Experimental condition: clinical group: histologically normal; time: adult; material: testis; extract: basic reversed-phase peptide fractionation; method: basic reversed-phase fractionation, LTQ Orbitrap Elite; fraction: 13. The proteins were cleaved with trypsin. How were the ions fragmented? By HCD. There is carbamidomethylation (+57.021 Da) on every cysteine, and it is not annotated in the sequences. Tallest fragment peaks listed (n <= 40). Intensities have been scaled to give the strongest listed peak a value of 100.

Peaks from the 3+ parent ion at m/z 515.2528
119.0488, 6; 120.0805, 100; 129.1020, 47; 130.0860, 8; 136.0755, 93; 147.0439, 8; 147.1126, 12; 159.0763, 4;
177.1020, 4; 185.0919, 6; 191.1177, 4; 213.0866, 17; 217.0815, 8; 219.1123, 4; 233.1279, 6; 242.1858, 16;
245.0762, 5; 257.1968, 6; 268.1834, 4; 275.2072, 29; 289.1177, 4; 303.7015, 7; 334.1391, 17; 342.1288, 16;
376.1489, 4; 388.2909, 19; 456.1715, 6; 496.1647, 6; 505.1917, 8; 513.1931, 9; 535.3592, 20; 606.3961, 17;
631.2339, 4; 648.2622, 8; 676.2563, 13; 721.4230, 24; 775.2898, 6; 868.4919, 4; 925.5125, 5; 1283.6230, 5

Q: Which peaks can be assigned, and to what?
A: y1 (147.1126) | y2 (275.2072) | y3 (388.2909) | y4 (535.3592) | y4^2 (268.1834) | y5 (606.3961) | y5^2 (303.7015) | y6 (721.4230) | y7 (868.4919) | y8 (925.5125) | y11 (1283.6230) | b3 (376.1489) | b4 (505.1917) | b6 (676.2563) | y1-H2O (129.1020) | y1-NH3 (130.0860) | y2-H2O (257.1968) | a2 (233.1279) | a6 (648.2622) | int. PD-CO (185.0919) | int. AF-CO (191.1177) | int. PD (213.0866) | int. DE-CO (217.0815) | int. AF (219.1123) | int. LK (242.1858) | int. DE (245.0762) | int. FDA (334.1391) | int. PDE (342.1288) | int. PDEN (456.1715) | int. PDENG (513.1931) | imm(F) (120.0805) | imm(Y) (136.0755)

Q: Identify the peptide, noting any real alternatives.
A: YPDENGFDAFLKK
Confidence in the match: 99%
Runners-up: none close

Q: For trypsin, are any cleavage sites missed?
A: 1, after K12.